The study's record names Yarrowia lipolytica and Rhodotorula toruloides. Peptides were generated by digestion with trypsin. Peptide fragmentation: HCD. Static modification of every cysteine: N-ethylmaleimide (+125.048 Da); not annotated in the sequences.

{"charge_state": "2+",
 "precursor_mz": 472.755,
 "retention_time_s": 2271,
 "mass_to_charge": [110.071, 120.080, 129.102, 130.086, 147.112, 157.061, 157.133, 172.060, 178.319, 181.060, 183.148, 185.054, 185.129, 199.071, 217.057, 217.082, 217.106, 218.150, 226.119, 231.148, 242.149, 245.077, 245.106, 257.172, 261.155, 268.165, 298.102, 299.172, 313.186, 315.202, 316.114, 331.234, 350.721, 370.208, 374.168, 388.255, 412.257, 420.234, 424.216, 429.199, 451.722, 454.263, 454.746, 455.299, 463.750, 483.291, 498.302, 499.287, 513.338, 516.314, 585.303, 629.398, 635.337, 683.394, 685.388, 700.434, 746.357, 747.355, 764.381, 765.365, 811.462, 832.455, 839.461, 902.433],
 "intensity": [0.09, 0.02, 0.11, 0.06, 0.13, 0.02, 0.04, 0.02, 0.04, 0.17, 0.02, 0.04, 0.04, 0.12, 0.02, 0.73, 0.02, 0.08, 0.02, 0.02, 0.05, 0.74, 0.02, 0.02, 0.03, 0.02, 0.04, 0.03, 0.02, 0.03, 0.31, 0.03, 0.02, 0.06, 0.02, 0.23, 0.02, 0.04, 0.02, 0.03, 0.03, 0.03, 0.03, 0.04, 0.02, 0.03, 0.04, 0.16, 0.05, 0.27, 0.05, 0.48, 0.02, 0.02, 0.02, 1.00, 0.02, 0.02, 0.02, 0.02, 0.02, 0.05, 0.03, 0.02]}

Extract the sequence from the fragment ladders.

Neutral precursor mass: 943.495 Da, from m/z 472.755 at charge 2+.

y series, read from the C-terminus, starting from water plus a proton (19.018):
y1 147.112: +128.094 = K
y2 218.150: +71.038 = A
y3 331.234: +113.084 = L/I
y4 388.255: +57.021 = G
y5 516.314: +128.059 = Q
y6 629.398: +113.084 = L/I
y7 700.434: +71.036 = A
From the final y ion to the full peptide (MH+): 244.07 = a gap that fits D + E, or M(+15.99) + P (order open)

Start at 1.007 (a proton) and follow the b series from the N-terminus:
b2 245.077: +244.070 = a gap that fits D + E, or M(+15.99) + P (order open)
b3 316.114: +71.037 = A
b4 429.199: +113.085 = L/I

Result: [244.070]ALQGLAK, incomplete where a mass is shown. Each L may be isoleucine.

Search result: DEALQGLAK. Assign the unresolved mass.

244.070 = DE (calculated 244.070)
Its calculated mass is 943.497 Da, and the precursor gives 943.495.

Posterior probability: 0.99
Fragment annotation: 700.434: y(7), 245.077: b(2), 217.082: a(2), 629.398: y(6), 316.114: b(3), 516.314: y(5), 388.255: y(4), 499.287: y(5)-NH3, 147.112: y(1), 129.102: y(1)-H2O, 218.150: y(2), 130.086: y(1)-NH3, 370.208: internal ALQG, 242.149: internal LQ, 185.129: internal AL, 298.102: b(3)-H2O, 157.133: internal AL-CO, 299.172: internal LQG, 429.199: b(4), 331.234: y(3), 315.202: y(6)++, 811.462: y(8)-H2O, 350.721: y(7)++, 313.186: internal ALQ, 463.750: precursor-H2O++, 412.257: internal LQGL